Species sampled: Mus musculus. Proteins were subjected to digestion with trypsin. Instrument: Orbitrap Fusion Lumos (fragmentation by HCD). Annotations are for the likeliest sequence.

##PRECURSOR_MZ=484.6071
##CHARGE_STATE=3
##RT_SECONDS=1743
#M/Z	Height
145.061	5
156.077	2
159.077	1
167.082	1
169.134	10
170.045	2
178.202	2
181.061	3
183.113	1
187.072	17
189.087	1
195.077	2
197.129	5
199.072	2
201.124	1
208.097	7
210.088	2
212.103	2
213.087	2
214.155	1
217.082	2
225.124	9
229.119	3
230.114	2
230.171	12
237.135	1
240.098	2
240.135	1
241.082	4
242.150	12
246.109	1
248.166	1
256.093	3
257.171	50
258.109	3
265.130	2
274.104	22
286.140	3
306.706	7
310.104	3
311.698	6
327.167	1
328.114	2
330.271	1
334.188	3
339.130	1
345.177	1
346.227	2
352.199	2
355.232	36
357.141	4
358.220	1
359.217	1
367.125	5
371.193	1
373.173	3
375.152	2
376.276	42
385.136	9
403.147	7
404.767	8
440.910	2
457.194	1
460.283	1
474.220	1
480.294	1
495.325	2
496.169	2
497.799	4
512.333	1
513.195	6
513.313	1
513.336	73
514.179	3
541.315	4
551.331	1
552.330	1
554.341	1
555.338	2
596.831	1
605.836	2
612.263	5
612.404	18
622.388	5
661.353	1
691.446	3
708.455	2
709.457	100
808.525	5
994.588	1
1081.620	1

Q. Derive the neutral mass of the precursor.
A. Computed: 1450.799 Da. Method: (m/z − 1.00728) × 3.

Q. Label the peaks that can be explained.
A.
376.276  y1 +K(tmt)
513.336  y2 +H
257.171  y2^2+
612.404  y3 +V
306.706  y3^2+
709.457  y4 +P
355.232  y4^2+
808.525  y5 +V
404.767  y5^2+
994.588  y7 +GE
497.799  y7^2+
1081.620  y8 +S
541.315  y8^2+
605.836  y9^2+ +E
242.150  b2 +LQ
371.193  b3 +E
495.325  y2-18
691.446  y4-18
460.283  y6-18^2+
596.831  y9-18^2+
661.353  y10-17^2+
225.124  b2-17
214.155  a2
145.061  int(SG)
159.077  int(GE-28)
169.134  int(VP-28)
187.072  int(GE)
189.087  int(ES-28)
197.129  int(VP)
199.072  int(ES-18)
201.124  int(EV-28)
217.082  int(ES)
229.119  int(EV)
230.114  int(QE-28)
237.135  int(VH)
240.098  int(QE-18)
256.093  int(ESG-18)
258.109  int(QE)
274.104  int(ESG)
286.140  int(GEV)
334.188  int(PVH)
373.173  int(SGEV)
403.147  int(ESGE)
230.171  intact tag

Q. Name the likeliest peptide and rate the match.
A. LQESGEVPVHK(tmt) - 99%